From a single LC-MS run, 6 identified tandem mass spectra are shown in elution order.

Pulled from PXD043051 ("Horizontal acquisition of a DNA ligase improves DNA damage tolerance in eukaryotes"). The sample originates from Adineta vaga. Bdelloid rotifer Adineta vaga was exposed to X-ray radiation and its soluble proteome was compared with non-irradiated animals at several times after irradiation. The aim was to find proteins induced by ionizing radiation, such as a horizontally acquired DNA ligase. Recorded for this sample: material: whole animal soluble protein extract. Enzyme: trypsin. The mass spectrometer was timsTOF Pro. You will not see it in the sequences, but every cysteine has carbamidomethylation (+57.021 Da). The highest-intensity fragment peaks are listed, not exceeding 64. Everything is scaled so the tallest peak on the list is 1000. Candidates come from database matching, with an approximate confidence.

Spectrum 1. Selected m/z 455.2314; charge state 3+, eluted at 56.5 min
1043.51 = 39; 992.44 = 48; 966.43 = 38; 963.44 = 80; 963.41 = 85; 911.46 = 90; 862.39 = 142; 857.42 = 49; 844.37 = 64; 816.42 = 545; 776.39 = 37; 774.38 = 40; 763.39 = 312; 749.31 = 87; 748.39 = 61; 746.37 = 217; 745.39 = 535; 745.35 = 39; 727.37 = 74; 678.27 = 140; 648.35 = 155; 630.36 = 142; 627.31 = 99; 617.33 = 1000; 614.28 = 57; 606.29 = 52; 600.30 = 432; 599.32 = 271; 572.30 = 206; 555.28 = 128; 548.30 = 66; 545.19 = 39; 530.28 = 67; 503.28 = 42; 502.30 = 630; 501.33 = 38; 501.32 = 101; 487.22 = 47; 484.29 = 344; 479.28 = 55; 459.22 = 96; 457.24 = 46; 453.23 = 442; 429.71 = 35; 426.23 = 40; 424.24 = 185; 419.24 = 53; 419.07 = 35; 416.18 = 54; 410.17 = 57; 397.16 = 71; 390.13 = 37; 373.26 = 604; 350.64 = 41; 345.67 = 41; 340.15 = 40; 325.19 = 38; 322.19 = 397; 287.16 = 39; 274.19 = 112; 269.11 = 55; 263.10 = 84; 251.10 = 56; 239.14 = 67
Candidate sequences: {"LAHMFFDEVVR": "very high"}
Elemental formula: C63H94N16O16S
Error: -2.2 ppm
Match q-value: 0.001
Neutral mass: 1362.672 Da
Fragment ions:
1043.51 = 39 <unassigned>; 992.44 = 48 <unassigned>; 966.43 = 38 <unassigned>; 963.44 = 80 <unassigned>; 963.41 = 85 <unassigned>; 911.46 = 90 <y7>; 862.39 = 142 <b7>; 857.42 = 49 <unassigned>; 844.37 = 64 <unassigned>; 816.42 = 545 <unassigned>; 776.39 = 37 <unassigned>; 774.38 = 40 <unassigned>; 763.39 = 312 <unassigned>; 749.31 = 87 <unassigned>; 748.39 = 61 <unassigned>; 746.37 = 217 <unassigned>; 745.39 = 535 <unassigned>; 745.35 = 39 <unassigned>; 727.37 = 74 <unassigned>; 678.27 = 140 <unassigned>; 648.35 = 155 <unassigned>; 630.36 = 142 <unassigned>; 627.31 = 99 <unassigned>; 617.33 = 1000 <y5>; 614.28 = 57 <unassigned>; 606.29 = 52 <unassigned>; 600.30 = 432 <b5>; 599.32 = 271 <y5-H2O>; 572.30 = 206 <a5>; 555.28 = 128 <unassigned>; 548.30 = 66 <unassigned>; 545.19 = 39 <unassigned>; 530.28 = 67 <unassigned>; 503.28 = 42 <unassigned>; 502.30 = 630 <y4>; 501.33 = 38 <unassigned>; 501.32 = 101 <unassigned>; 487.22 = 47 <b8-H2O++>; 484.29 = 344 <y4-H2O>; 479.28 = 55 <unassigned>; 459.22 = 96 <unassigned>; 457.24 = 46 <unassigned>; 453.23 = 442 <b4>; 429.71 = 35 <unassigned>; 426.23 = 40 <unassigned>; 424.24 = 185 <unassigned>; 419.24 = 53 <unassigned>; 419.07 = 35 <unassigned>; 416.18 = 54 <internal-HMF>; 410.17 = 57 <internal-FFD>; 397.16 = 71 <unassigned>; 390.13 = 37 <unassigned>; 373.26 = 604 <y3>; 350.64 = 41 <unassigned>; 345.67 = 41 <unassigned>; 340.15 = 40 <internal-AHM>; 325.19 = 38 <unassigned>; 322.19 = 397 <b3>; 287.16 = 39 <unassigned>; 274.19 = 112 <y2>; 269.11 = 55 <internal-HM>; 263.10 = 84 <internal-FD>; 251.10 = 56 <unassigned>; 239.14 = 67 <unassigned>

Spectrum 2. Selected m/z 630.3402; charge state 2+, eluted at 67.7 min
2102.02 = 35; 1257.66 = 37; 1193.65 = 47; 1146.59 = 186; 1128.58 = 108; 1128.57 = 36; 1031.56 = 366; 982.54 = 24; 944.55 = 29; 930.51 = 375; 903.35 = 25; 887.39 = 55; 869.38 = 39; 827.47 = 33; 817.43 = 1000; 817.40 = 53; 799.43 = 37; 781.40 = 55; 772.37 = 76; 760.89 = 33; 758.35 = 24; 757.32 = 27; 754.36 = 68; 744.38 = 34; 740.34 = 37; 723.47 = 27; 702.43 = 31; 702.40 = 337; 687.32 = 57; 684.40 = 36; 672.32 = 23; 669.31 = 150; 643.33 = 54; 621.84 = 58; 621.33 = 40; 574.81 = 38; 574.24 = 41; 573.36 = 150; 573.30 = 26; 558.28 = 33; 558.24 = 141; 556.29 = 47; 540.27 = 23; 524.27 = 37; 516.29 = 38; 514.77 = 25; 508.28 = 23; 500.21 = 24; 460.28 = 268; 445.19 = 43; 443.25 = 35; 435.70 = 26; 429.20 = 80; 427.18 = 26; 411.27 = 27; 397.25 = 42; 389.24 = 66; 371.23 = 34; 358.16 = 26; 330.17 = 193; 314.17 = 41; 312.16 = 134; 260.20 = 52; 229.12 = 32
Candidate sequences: {"LDTLDELAEIK": "very high"}
Elemental formula: C55H94N12O21
Error: +0.2 ppm
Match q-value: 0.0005
Neutral mass: 1258.666 Da
Fragment ions:
2102.02 = 35 <unassigned>; 1257.66 = 37 <unassigned>; 1193.65 = 47 <unassigned>; 1146.59 = 186 <y10>; 1128.58 = 108 <y10-H2O>; 1128.57 = 36 <unassigned>; 1031.56 = 366 <y9>; 982.54 = 24 <unassigned>; 944.55 = 29 <unassigned>; 930.51 = 375 <y8>; 903.35 = 25 <unassigned>; 887.39 = 55 <unassigned>; 869.38 = 39 <unassigned>; 827.47 = 33 <unassigned>; 817.43 = 1000 <y7>; 817.40 = 53 <unassigned>; 799.43 = 37 <y7-H2O>; 781.40 = 55 <unassigned>; 772.37 = 76 <unassigned>; 760.89 = 33 <unassigned>; 758.35 = 24 <unassigned>; 757.32 = 27 <unassigned>; 754.36 = 68 <unassigned>; 744.38 = 34 <unassigned>; 740.34 = 37 <unassigned>; 723.47 = 27 <unassigned>; 702.43 = 31 <unassigned>; 702.40 = 337 <y6>; 687.32 = 57 <b6>; 684.40 = 36 <y6-H2O>; 672.32 = 23 <unassigned>; 669.31 = 150 <b6-H2O>; 643.33 = 54 <unassigned>; 621.84 = 58 <parent-NH3++>; 621.33 = 40 <parent-H2O++>; 574.81 = 38 <unassigned>; 574.24 = 41 <unassigned>; 573.36 = 150 <y5>; 573.30 = 26 <unassigned>; 558.28 = 33 <b5>; 558.24 = 141 <unassigned>; 556.29 = 47 <unassigned>; 540.27 = 23 <b5-H2O>; 524.27 = 37 <unassigned>; 516.29 = 38 <y9++>; 514.77 = 25 <unassigned>; 508.28 = 23 <unassigned>; 500.21 = 24 <unassigned>; 460.28 = 268 <y4>; 445.19 = 43 <internal-DTLD>; 443.25 = 35 <b4>; 435.70 = 26 <unassigned>; 429.20 = 80 <internal-DELA>; 427.18 = 26 <unassigned>; 411.27 = 27 <unassigned>; 397.25 = 42 <unassigned>; 389.24 = 66 <y3>; 371.23 = 34 <y3-H2O>; 358.16 = 26 <unassigned>; 330.17 = 193 <b3>; 314.17 = 41 <internal-ELA>; 312.16 = 134 <b3-H2O>; 260.20 = 52 <y2>; 229.12 = 32 <b2>

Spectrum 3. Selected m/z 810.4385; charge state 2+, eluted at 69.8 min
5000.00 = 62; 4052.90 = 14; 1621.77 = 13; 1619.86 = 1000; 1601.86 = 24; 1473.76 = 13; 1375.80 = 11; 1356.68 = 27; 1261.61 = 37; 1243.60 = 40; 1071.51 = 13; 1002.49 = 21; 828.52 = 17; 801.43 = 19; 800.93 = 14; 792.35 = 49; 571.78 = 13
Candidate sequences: {"[Acetyl]-SDRDYLPLSATLVK": "high"}
Elemental formula: C72H118N18O24
Error: +3.6 ppm
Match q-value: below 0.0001
Neutral mass: 1618.862 Da
Fragment ions:
5000.00 = 62 <unassigned>; 4052.90 = 14 <unassigned>; 1621.77 = 13 <unassigned>; 1619.86 = 1000 <parent>; 1601.86 = 24 <unassigned>; 1473.76 = 13 <b13>; 1375.80 = 11 <y12>; 1356.68 = 27 <b12-H2O>; 1261.61 = 37 <b11>; 1243.60 = 40 <b11-H2O>; 1071.51 = 13 <b9-H2O>; 1002.49 = 21 <b8>; 828.52 = 17 <y8>; 801.43 = 19 <parent-H2O++>; 800.93 = 14 <unassigned>; 792.35 = 49 <b6>; 571.78 = 13 <b10-H2O++>

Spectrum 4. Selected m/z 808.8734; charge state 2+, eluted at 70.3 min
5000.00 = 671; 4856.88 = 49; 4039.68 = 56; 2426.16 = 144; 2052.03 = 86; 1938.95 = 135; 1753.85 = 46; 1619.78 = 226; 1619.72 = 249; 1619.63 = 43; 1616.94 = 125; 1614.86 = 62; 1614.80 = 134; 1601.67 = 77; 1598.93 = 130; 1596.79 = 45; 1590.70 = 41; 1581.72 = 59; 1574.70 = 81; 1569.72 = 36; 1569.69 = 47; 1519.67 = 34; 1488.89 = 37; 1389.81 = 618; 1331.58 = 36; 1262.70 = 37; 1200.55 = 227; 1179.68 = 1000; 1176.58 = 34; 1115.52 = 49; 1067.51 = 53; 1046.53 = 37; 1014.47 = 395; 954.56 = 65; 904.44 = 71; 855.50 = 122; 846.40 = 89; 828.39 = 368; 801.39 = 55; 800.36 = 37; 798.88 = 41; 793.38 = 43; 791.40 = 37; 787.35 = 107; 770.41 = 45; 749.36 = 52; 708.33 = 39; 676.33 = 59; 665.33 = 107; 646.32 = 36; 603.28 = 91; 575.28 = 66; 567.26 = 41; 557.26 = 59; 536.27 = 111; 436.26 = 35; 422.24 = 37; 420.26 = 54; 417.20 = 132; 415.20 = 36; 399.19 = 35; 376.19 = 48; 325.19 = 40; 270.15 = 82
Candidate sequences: {"STVEWWYQDFQK": "high"}
Elemental formula: C77H101N17O22
Error: +1.0 ppm
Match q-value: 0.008
Neutral mass: 1615.732 Da
Fragment ions:
5000.00 = 671 <unassigned>; 4856.88 = 49 <unassigned>; 4039.68 = 56 <unassigned>; 2426.16 = 144 <unassigned>; 2052.03 = 86 <unassigned>; 1938.95 = 135 <unassigned>; 1753.85 = 46 <unassigned>; 1619.78 = 226 <unassigned>; 1619.72 = 249 <unassigned>; 1619.63 = 43 <unassigned>; 1616.94 = 125 <unassigned>; 1614.86 = 62 <unassigned>; 1614.80 = 134 <unassigned>; 1601.67 = 77 <unassigned>; 1598.93 = 130 <unassigned>; 1596.79 = 45 <unassigned>; 1590.70 = 41 <unassigned>; 1581.72 = 59 <unassigned>; 1574.70 = 81 <unassigned>; 1569.72 = 36 <unassigned>; 1569.69 = 47 <unassigned>; 1519.67 = 34 <unassigned>; 1488.89 = 37 <unassigned>; 1389.81 = 618 <unassigned>; 1331.58 = 36 <unassigned>; 1262.70 = 37 <unassigned>; 1200.55 = 227 <y8>; 1179.68 = 1000 <unassigned>; 1176.58 = 34 <unassigned>; 1115.52 = 49 <unassigned>; 1067.51 = 53 <unassigned>; 1046.53 = 37 <unassigned>; 1014.47 = 395 <y7>; 954.56 = 65 <unassigned>; 904.44 = 71 <unassigned>; 855.50 = 122 <unassigned>; 846.40 = 89 <unassigned>; 828.39 = 368 <y6>; 801.39 = 55 <unassigned>; 800.36 = 37 <parent-NH3++>; 798.88 = 41 <unassigned>; 793.38 = 43 <unassigned>; 791.40 = 37 <unassigned>; 787.35 = 107 <unassigned>; 770.41 = 45 <unassigned>; 749.36 = 52 <unassigned>; 708.33 = 39 <unassigned>; 676.33 = 59 <unassigned>; 665.33 = 107 <y5>; 646.32 = 36 <unassigned>; 603.28 = 91 <b5>; 575.28 = 66 <unassigned>; 567.26 = 41 <unassigned>; 557.26 = 59 <unassigned>; 536.27 = 111 <unassigned>; 436.26 = 35 <unassigned>; 422.24 = 37 <y3>; 420.26 = 54 <unassigned>; 417.20 = 132 <b4>; 415.20 = 36 <internal-VEW>; 399.19 = 35 <b4-H2O>; 376.19 = 48 <unassigned>; 325.19 = 40 <unassigned>; 270.15 = 82 <b3-H2O>

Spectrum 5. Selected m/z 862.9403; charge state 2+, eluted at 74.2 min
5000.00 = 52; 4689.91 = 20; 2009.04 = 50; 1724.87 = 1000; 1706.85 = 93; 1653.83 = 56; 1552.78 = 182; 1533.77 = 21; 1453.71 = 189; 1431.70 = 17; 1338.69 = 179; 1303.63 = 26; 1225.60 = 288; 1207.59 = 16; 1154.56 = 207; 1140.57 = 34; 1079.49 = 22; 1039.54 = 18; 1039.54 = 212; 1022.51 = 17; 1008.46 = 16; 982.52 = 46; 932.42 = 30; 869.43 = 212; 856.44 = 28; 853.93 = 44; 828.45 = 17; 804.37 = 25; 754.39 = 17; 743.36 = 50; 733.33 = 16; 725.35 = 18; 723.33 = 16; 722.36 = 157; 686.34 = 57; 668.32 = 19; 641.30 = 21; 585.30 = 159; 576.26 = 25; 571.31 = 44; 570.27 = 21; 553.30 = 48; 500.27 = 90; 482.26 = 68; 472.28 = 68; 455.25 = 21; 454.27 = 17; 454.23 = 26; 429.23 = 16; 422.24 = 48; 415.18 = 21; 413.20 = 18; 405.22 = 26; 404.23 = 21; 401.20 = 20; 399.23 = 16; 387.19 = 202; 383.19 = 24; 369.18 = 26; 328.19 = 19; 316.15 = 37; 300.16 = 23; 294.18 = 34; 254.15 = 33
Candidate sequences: {"ATVDLADGIFHYQFK": "very high"}
Elemental formula: C81H117N19O23
Error: +5.3 ppm
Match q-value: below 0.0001
Neutral mass: 1723.866 Da
Fragment ions:
5000.00 = 52 <unassigned>; 4689.91 = 20 <unassigned>; 2009.04 = 50 <unassigned>; 1724.87 = 1000 <parent>; 1706.85 = 93 <unassigned>; 1653.83 = 56 <y14>; 1552.78 = 182 <y13>; 1533.77 = 21 <unassigned>; 1453.71 = 189 <y12>; 1431.70 = 17 <b13>; 1338.69 = 179 <y11>; 1303.63 = 26 <b12>; 1225.60 = 288 <y10>; 1207.59 = 16 <y10-H2O>; 1154.56 = 207 <y9>; 1140.57 = 34 <b11>; 1079.49 = 22 <unassigned>; 1039.54 = 18 <unassigned>; 1039.54 = 212 <y8>; 1022.51 = 17 <y8-NH3>; 1008.46 = 16 <unassigned>; 982.52 = 46 <y7>; 932.42 = 30 <unassigned>; 869.43 = 212 <y6>; 856.44 = 28 <b9>; 853.93 = 44 <parent-H2O++>; 828.45 = 17 <a9>; 804.37 = 25 <unassigned>; 754.39 = 17 <unassigned>; 743.36 = 50 <b8>; 733.33 = 16 <unassigned>; 725.35 = 18 <b8-H2O>; 723.33 = 16 <unassigned>; 722.36 = 157 <y5>; 686.34 = 57 <b7>; 668.32 = 19 <b7-H2O>; 641.30 = 21 <unassigned>; 585.30 = 159 <y4>; 576.26 = 25 <internal-FHYQ>; 571.31 = 44 <b6>; 570.27 = 21 <unassigned>; 553.30 = 48 <b6-H2O>; 500.27 = 90 <b5>; 482.26 = 68 <b5-H2O>; 472.28 = 68 <a5>; 455.25 = 21 <unassigned>; 454.27 = 17 <unassigned>; 454.23 = 26 <unassigned>; 429.23 = 16 <internal-TVDL>; 422.24 = 48 <y3>; 415.18 = 21 <internal-DLAD>; 413.20 = 18 <unassigned>; 405.22 = 26 <y3-NH3>; 404.23 = 21 <y3-H2O>; 401.20 = 20 <unassigned>; 399.23 = 16 <internal-VDLA>; 387.19 = 202 <b4>; 383.19 = 24 <unassigned>; 369.18 = 26 <b4-H2O>; 328.19 = 19 <internal-VDL>; 316.15 = 37 <internal-TVD>; 300.16 = 23 <internal-DLA>; 294.18 = 34 <y2>; 254.15 = 33 <b3-H2O>

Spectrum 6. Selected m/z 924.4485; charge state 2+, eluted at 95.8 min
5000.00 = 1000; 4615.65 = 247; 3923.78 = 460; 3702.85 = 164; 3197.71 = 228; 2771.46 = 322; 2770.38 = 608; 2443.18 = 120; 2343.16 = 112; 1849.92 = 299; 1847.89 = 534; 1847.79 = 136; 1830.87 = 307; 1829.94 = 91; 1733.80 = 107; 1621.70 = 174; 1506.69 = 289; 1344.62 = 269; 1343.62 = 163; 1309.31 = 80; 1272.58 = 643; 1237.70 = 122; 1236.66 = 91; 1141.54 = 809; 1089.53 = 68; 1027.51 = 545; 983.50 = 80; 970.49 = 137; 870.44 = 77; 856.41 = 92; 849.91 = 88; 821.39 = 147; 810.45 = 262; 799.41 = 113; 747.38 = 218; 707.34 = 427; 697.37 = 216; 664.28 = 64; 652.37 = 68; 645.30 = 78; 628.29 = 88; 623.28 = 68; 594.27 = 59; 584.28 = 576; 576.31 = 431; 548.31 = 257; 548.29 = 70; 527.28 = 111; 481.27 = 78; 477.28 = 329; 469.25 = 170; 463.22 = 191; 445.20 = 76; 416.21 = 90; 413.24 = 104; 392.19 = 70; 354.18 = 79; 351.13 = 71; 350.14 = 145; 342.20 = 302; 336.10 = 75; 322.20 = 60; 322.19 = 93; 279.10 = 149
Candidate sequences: {"LLDYAMNGCILDFFR": "high", "ILDYAMNGCILDFFR": "very low"}
Elemental formula: C84H126N20O23S2
Error: +4.2 ppm
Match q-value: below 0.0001
Neutral mass: 1846.882 Da
Fragment ions for the leading candidate:
5000.00 = 1000 <unassigned>; 4615.65 = 247 <unassigned>; 3923.78 = 460 <unassigned>; 3702.85 = 164 <unassigned>; 3197.71 = 228 <unassigned>; 2771.46 = 322 <unassigned>; 2770.38 = 608 <unassigned>; 2443.18 = 120 <unassigned>; 2343.16 = 112 <unassigned>; 1849.92 = 299 <unassigned>; 1847.89 = 534 <unassigned>; 1847.79 = 136 <unassigned>; 1830.87 = 307 <unassigned>; 1829.94 = 91 <unassigned>; 1733.80 = 107 <unassigned>; 1621.70 = 174 <y13>; 1506.69 = 289 <y12>; 1344.62 = 269 <unassigned>; 1343.62 = 163 <y11>; 1309.31 = 80 <unassigned>; 1272.58 = 643 <y10>; 1237.70 = 122 <unassigned>; 1236.66 = 91 <unassigned>; 1141.54 = 809 <y9>; 1089.53 = 68 <unassigned>; 1027.51 = 545 <y8>; 983.50 = 80 <unassigned>; 970.49 = 137 <y7>; 870.44 = 77 <unassigned>; 856.41 = 92 <unassigned>; 849.91 = 88 <unassigned>; 821.39 = 147 <b7>; 810.45 = 262 <y6>; 799.41 = 113 <unassigned>; 747.38 = 218 <unassigned>; 707.34 = 427 <b6>; 697.37 = 216 <y5>; 664.28 = 64 <unassigned>; 652.37 = 68 <unassigned>; 645.30 = 78 <unassigned>; 628.29 = 88 <y10-NH3++>; 623.28 = 68 <unassigned>; 594.27 = 59 <unassigned>; 584.28 = 576 <y4>; 576.31 = 431 <b5>; 548.31 = 257 <unassigned>; 548.29 = 70 <unassigned>; 527.28 = 111 <unassigned>; 481.27 = 78 <unassigned>; 477.28 = 329 <unassigned>; 469.25 = 170 <y3>; 463.22 = 191 <internal-LDYA>; 445.20 = 76 <unassigned>; 416.21 = 90 <unassigned>; 413.24 = 104 <unassigned>; 392.19 = 70 <unassigned>; 354.18 = 79 <unassigned>; 351.13 = 71 <unassigned>; 350.14 = 145 <unassigned>; 342.20 = 302 <b3>; 336.10 = 75 <unassigned>; 322.20 = 60 <unassigned>; 322.19 = 93 <y2>; 279.10 = 149 <unassigned>